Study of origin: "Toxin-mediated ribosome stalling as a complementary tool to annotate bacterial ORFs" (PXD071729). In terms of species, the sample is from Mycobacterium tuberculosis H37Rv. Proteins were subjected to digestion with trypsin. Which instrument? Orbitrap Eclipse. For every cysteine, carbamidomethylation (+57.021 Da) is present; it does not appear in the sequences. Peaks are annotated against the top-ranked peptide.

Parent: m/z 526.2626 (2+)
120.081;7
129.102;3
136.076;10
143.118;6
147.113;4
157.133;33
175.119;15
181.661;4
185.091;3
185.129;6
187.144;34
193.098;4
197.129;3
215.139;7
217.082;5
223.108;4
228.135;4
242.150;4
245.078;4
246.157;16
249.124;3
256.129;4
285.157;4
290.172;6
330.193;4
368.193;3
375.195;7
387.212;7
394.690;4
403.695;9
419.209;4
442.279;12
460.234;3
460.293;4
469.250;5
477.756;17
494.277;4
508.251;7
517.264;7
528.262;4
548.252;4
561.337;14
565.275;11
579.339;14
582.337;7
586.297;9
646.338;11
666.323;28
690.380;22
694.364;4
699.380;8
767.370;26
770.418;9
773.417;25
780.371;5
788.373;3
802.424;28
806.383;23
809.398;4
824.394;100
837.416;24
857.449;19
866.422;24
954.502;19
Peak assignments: [(175.119, "y1"), (246.157, "y2"), (579.339, "y5"), (290.172, "y5²⁺"), (694.364, "y6"), (245.078, "b2"), (460.234, "y8-NH3²⁺"), (217.082, "a2"), (517.264, "p-H2O²⁺")]
Possible peptides:
* DELDPHVAR - fairly confident, 90%
PTMs: none | Chemical formula: C44H70N14O16 | Error: +1.2 ppm | Share of listed intensity explained: 10% | Bond coverage: 5 of 8 | Protein: ESX-1 secretion-associated protein EspL (espL, P9WJB9) | Residues whose order the peaks leave open: D1-E2, P5-V7